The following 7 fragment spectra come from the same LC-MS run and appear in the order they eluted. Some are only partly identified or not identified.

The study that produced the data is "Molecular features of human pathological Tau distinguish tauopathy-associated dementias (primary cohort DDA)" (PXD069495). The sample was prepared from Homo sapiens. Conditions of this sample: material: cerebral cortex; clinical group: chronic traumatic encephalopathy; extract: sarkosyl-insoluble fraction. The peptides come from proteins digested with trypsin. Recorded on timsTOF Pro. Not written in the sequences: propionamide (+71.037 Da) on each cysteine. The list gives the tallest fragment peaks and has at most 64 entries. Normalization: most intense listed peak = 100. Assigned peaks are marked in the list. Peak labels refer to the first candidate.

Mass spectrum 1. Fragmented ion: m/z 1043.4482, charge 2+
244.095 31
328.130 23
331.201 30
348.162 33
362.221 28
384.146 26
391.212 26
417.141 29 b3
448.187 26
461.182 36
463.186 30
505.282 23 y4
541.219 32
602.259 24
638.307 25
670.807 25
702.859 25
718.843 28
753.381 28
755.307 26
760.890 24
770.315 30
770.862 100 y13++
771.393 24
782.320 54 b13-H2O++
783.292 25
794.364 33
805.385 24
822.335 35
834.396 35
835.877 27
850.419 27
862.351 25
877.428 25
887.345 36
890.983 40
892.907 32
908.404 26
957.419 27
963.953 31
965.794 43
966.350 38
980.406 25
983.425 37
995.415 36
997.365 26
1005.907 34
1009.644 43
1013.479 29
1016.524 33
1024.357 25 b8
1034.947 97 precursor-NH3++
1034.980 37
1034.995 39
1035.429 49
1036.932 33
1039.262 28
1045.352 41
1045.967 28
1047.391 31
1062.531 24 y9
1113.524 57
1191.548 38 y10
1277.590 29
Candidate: [Acetyl]-MENEPDHENVEQSLCAK - very likely
Precursor error: +1.9 ppm

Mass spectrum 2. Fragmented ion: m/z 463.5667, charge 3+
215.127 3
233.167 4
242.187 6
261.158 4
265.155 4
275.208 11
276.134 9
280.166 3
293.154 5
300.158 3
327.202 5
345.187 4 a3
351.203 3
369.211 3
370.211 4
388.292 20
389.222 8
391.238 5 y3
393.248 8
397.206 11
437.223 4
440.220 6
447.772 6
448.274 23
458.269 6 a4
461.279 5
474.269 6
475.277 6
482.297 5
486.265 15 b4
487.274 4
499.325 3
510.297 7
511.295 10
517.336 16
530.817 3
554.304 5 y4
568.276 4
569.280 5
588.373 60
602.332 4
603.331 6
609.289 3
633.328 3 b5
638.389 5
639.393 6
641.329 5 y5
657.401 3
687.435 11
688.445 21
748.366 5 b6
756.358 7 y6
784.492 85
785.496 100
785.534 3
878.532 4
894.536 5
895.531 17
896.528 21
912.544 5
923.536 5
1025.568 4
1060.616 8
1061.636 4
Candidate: SREIFDSYIMK - very likely
Precursor error: -1.7 ppm
Further peaks fit a co-eluting peptide: NVIFQPVAELKK, charge 3, m/z 462.61; its peaks: y2 275.208, b3 327.202, y3 388.292, b4 474.269, y4 517.336, y5 588.373, b5 602.332, y6 687.435, y7 784.492, y8 912.544

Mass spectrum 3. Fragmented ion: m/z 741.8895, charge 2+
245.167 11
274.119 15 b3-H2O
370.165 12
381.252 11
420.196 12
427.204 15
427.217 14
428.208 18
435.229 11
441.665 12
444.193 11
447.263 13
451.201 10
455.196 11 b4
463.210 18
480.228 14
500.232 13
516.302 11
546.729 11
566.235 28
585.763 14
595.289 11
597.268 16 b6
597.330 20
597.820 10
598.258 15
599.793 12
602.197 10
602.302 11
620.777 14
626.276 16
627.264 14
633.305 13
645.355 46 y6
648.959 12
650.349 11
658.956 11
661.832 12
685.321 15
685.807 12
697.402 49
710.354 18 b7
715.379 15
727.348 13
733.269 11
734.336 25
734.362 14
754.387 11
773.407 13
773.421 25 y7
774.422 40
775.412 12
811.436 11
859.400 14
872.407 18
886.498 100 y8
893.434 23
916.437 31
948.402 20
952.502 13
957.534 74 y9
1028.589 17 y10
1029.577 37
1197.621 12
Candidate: FGSYAAIQENALAK - very likely
Precursor error: +8.8 ppm

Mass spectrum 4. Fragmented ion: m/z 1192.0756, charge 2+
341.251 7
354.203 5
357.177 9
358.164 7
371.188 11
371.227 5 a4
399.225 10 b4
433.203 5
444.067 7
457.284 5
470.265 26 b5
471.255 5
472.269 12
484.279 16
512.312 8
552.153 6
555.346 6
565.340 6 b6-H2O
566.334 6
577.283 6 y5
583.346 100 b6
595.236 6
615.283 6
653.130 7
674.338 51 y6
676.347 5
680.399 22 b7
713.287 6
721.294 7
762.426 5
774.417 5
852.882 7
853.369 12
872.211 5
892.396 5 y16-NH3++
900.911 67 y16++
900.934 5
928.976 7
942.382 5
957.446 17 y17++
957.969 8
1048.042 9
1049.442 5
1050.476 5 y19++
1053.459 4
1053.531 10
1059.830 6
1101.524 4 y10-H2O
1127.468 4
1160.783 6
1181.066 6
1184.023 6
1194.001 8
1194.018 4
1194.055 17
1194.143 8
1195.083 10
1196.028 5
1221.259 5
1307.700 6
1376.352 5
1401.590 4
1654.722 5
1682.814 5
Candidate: AIVDALPPPCESACTVPTDVDK - very likely
Precursor error: -3.4 ppm

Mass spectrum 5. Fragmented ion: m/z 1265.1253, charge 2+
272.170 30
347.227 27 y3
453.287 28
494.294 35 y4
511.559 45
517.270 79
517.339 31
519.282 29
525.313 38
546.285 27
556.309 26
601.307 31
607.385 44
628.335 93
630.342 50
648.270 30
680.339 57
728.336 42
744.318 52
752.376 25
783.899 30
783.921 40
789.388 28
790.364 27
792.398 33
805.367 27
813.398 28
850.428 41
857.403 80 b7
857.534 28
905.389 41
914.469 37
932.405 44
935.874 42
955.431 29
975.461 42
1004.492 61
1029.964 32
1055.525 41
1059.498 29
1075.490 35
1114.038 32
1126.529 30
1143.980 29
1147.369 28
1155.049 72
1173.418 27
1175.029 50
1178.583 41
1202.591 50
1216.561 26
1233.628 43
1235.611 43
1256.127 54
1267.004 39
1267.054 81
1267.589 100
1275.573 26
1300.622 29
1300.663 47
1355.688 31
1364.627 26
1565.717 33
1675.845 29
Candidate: IPLQM[Oxidation]EELSTAVYSNDDLFISK - toss-up

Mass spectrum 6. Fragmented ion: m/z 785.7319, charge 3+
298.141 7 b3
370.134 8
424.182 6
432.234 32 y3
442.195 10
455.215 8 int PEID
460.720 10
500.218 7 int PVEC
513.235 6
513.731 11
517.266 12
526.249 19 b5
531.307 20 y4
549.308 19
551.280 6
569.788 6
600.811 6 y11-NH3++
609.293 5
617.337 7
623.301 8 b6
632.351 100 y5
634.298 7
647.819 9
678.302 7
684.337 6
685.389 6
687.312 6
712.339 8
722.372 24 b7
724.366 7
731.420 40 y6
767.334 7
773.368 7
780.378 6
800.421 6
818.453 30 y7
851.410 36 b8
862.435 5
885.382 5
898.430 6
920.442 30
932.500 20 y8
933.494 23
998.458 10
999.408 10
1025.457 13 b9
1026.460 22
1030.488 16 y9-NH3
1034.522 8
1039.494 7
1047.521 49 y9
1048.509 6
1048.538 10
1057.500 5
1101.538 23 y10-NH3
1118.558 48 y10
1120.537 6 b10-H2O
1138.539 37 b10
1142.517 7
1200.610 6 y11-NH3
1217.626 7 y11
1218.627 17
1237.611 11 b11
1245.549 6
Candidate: APEIDPVECLVADNSVTVAWR - near certain
Precursor error: +6.9 ppm

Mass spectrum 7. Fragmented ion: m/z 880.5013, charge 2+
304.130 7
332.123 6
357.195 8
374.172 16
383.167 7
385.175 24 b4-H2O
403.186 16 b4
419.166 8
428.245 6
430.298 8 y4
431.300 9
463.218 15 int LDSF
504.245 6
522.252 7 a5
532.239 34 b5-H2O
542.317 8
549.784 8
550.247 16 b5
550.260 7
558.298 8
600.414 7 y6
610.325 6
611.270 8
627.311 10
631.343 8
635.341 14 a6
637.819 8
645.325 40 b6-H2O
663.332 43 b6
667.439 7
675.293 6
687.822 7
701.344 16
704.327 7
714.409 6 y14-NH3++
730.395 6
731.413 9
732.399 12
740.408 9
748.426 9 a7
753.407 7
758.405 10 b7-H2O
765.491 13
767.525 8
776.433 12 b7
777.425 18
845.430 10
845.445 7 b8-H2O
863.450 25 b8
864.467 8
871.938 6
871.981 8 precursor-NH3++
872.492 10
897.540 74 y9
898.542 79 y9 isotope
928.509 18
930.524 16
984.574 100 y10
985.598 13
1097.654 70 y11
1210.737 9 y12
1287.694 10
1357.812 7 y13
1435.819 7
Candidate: SLDSFLLSPEAAVGLLK - very likely
Precursor error: +6.4 ppm